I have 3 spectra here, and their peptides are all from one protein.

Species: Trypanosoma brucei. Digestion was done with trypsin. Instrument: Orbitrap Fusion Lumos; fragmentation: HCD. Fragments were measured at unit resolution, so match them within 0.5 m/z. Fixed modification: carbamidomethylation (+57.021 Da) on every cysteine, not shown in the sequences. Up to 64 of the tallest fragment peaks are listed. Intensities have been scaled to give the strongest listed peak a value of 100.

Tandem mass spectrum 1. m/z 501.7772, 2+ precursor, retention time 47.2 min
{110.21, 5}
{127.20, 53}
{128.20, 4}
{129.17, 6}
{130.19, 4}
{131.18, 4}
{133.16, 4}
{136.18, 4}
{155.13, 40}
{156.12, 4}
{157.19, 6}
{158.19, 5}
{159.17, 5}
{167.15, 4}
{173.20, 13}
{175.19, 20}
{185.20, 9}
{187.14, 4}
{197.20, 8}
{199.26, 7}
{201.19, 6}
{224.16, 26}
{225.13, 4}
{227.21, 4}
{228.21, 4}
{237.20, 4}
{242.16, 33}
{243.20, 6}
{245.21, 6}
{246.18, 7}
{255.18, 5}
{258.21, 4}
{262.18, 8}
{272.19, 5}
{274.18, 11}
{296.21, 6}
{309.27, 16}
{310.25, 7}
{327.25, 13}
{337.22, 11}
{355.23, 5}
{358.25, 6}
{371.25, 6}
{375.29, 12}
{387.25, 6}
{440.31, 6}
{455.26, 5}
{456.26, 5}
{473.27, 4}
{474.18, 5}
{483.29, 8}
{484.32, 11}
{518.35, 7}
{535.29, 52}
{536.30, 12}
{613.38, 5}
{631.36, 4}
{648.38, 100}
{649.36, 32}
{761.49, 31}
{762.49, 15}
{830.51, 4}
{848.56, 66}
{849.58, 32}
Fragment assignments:
| m/z | ion |
|---|---|
| 175.19 | y1+ |
| 262.18 | y2+ |
| 375.29 | y3+ |
| 535.29 | y4+ |
| 648.38 | y5+ |
| 761.49 | y6+ |
| 848.56 | y7+ |
| 473.27 | y8++ |
| 155.13 | b2+ |
| 242.16 | b3+ |
| 355.23 | b4+ |
| 157.19 | y1-H2O+ |
| 245.21 | y2-NH3+ |
| 358.25 | y3-NH3+ |
| 518.35 | y4-NH3+ |
| 631.36 | y5-NH3+ |
| 830.51 | y7-H2O+ |
| 224.16 | b3-H2O+ |
| 337.22 | b4-H2O+ |
| 127.20 | a2+ |
| 327.25 | a4+ |
| 440.31 | a5+ |
| 536.30 | y4+ 13C |
| 649.36 | y5+ 13C |
| 762.49 | y6+ 13C |
| 849.58 | y7+ 13C |
Peptide call: GPSILCLSR (0.99)

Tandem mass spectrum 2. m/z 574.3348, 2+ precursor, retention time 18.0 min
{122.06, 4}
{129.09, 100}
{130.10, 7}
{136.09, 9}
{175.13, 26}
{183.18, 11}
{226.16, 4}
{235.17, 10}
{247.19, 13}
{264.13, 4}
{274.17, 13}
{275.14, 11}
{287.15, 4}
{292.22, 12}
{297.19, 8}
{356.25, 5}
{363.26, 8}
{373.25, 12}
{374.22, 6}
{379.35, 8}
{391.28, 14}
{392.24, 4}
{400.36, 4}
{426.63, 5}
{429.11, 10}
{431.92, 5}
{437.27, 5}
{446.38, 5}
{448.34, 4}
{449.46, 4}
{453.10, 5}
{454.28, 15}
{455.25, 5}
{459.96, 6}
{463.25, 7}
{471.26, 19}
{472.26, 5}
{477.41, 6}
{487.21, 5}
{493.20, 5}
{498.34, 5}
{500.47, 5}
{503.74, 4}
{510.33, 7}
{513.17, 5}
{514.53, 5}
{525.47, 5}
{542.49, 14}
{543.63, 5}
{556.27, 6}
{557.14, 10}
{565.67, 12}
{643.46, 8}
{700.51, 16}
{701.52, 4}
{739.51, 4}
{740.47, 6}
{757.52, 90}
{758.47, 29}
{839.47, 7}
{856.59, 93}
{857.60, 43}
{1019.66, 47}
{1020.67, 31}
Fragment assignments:
| m/z | ion |
|---|---|
| 175.13 | y1+ |
| 471.26 | y4+ |
| 542.49 | y5+ |
| 643.46 | y6+ |
| 700.51 | y7+ |
| 757.52 | y8+ |
| 856.59 | y9+ |
| 429.11 | y9++ |
| 1019.66 | y10+ |
| 510.33 | y10++ |
| 292.22 | b2+ |
| 391.28 | b3+ |
| 448.34 | b4+ |
| 356.25 | y3-H2O+ |
| 454.28 | y4-NH3+ |
| 525.47 | y5-NH3+ |
| 739.51 | y8-H2O+ |
| 740.47 | y8-NH3+ |
| 839.47 | y9-NH3+ |
| 274.17 | b2-H2O+ |
| 373.25 | b3-H2O+ |
| 363.26 | a3+ |
| 565.67 | p-H2O++ |
| 136.09 | Imm-Y |
| 392.24 | b3+ 13C |
| 455.25 | y4-NH3+ 13C |
| 472.26 | y4+ 13C |
| 543.63 | y5+ 13C |
| 701.52 | y7+ 13C |
| 758.47 | y8+ 13C |
| 857.60 | y9+ 13C |
| 1020.67 | y10+ 13C |
Peptide call: KYVGGTAPAKR (0.99)

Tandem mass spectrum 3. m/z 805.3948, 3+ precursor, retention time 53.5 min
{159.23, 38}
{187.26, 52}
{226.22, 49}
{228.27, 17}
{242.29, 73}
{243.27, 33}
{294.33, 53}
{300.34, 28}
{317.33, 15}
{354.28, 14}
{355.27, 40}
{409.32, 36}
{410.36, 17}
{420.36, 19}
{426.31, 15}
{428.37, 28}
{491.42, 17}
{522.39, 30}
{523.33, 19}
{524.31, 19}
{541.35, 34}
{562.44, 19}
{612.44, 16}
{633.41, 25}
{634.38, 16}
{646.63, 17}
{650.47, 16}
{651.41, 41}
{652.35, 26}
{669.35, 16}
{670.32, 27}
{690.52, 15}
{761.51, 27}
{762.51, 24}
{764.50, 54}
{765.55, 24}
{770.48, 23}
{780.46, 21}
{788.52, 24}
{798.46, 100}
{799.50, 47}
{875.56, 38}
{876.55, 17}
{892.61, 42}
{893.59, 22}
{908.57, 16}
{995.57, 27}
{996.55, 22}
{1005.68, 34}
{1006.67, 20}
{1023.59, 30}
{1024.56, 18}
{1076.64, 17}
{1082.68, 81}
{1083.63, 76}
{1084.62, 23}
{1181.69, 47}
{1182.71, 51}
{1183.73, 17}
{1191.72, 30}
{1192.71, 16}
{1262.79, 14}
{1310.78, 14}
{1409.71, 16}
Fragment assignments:
| m/z | ion |
|---|---|
| 294.33 | y2+ |
| 409.32 | y3+ |
| 650.47 | y5+ |
| 764.50 | y6+ |
| 892.61 | y7+ |
| 1005.68 | y8+ |
| 1076.64 | y9+ |
| 1191.72 | y10+ |
| 1262.79 | y11+ |
| 651.41 | b5+ |
| 798.46 | b6+ |
| 1023.59 | b8+ |
| 612.44 | b10++ |
| 1409.71 | b12+ |
| 875.56 | y7-NH3+ |
| 780.46 | b6-H2O+ |
| 770.48 | a6+ |
| 522.39 | y4+ or b4+ |
| 633.41 | b5-H2O+ or y5-NH3+ |
| 765.55 | y6+ 13C |
| 799.50 | b6+ 13C |
| 876.55 | y7-NH3+ 13C |
| 893.59 | y7+ 13C |
| 1006.67 | y8+ 13C |
| 1024.56 | b8+ 13C |
| 1192.71 | y10+ 13C |
Peptide call: KYTEEFPQEADALQNQLDFK (0.99)

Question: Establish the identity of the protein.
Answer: Transketolase (Tb08.11J15.550, Q57YL8).

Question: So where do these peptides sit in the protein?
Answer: KYTEEFPQEADALQNQLDFK (316-335), GPSILCLSR (511-519), KYVGGTAPAKR (656-666).

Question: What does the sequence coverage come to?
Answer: 40 of 669 residues, which is 6%.